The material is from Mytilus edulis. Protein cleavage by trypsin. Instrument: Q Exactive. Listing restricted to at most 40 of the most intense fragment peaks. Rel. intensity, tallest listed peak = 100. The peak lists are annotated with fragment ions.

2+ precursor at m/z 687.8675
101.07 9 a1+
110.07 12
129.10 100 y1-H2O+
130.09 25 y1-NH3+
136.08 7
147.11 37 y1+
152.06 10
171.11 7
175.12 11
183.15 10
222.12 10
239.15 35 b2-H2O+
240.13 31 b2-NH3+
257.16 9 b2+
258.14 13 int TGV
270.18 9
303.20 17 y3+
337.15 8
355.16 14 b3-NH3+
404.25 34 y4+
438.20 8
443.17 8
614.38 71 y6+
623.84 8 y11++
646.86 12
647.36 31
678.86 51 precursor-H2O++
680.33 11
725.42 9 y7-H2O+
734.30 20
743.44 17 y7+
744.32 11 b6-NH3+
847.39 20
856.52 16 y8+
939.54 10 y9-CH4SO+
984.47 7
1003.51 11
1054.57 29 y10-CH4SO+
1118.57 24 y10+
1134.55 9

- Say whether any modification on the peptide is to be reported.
  Yes - oxidation on M4.

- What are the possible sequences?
  1. QKDM[Oxidation]LEPITGVK (prob. 99%)